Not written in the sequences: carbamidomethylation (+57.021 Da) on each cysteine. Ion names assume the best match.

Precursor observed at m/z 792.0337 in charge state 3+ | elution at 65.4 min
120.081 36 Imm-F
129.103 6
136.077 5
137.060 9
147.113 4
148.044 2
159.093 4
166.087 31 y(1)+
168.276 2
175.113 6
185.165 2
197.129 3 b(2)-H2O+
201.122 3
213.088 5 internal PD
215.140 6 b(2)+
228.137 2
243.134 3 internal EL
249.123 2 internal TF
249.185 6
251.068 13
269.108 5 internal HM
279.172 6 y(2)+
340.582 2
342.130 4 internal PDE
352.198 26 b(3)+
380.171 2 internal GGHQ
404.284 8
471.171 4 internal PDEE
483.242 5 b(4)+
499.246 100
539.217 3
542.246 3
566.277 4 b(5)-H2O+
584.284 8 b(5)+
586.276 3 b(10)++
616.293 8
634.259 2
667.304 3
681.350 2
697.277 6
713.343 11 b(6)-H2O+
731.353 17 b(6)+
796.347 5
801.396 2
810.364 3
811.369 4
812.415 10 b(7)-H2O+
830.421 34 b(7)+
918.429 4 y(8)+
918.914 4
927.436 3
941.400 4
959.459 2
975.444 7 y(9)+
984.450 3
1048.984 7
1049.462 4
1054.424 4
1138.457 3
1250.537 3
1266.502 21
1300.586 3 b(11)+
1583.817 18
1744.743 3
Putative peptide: TIHMTFVPDEEVGGHQGMELF
ID confidence: 0.99
Modified residues: none
Calculated monoisotopic mass: 2373.0770 Da
Error: +1.0 ppm
Matched intensity: 45%
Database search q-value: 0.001
Protein's organism: Homo sapiens
Observed mass: 2373.079 Da
Cleavage: one end was not made by the enzyme
Order not fixed by the main ion series: T1-I2, P8-E10, G14-E19

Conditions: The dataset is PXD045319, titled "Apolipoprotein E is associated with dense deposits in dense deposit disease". organism=Homo sapiens. Digestion enzyme: trypsin.